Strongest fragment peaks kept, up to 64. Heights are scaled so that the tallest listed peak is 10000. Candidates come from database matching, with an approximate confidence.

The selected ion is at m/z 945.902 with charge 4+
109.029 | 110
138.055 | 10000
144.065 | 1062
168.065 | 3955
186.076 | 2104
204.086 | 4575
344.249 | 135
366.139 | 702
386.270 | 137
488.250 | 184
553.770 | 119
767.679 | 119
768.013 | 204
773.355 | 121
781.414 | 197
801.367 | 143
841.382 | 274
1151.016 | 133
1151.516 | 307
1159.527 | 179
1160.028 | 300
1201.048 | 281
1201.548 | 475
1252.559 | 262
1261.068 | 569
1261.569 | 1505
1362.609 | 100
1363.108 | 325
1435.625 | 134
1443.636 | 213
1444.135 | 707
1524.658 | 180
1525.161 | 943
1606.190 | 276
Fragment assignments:
| m/z | ion |
|---|---|
| 138.055 | oxonium HexNAc fragment |
| 144.065 | oxonium HexNAc fragment |
| 168.065 | oxonium HexNAc-2H2O |
| 186.076 | oxonium HexNAc-H2O |
| 204.086 | oxonium HexNAc |
| 366.139 | oxonium HexHexNAc |
| 386.270 | b1 |
| 488.250 | b6^2 |
| 553.770 | b7^2 |
| 773.355 | Y0^3 |
| 781.414 | b4 |
| 1159.527 | Y0^2 |
| 1160.028 | Y0^2 iso1 |
| 1261.068 | Y1^2 |
| 1261.569 | Y1^2 iso1 |
| 1362.609 | Y2^2 |
| 1363.108 | Y2^2 iso1 |
| 1443.636 | Y3^2 |
| 1444.135 | Y3^2 iso1 |
| 1524.658 | Y4^2 |
| 1525.161 | Y4^2 iso1 |
Candidate: (+229.16)-RHEEGHMLN(+1460.53)C(+57.02)TC(+57.02)FGQGR with an M+2 precursor (high)
Modified residues: a TMT 6/10/11-plex tag on the N-terminus, an N-glycan of composition HexNAc4Hex4 on N9, carbamidomethylation on C10 and carbamidomethylation on C12 | Theoretical neutral mass: 3777.5754 Da | Matched intensity: 91% | Backbone bonds with an ion: 4 of 16 | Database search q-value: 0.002 | Protein match: Fibronectin (Fn1, P11276) | Protein positions: 534-550 | Neutral mass: 3779.579 Da (M+2 peak)

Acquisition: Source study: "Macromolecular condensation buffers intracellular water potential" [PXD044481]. The biological material was derived from Mus musculus. Experimental condition: material: primary lung fibroblasts; tmt channels: control, hypoosmotic, hyperosmotic, low temperature, high temperature (duplicates) mixed in one run. Enzyme: trypsin. Fragmentation: HCD; instrument: Q Exactive.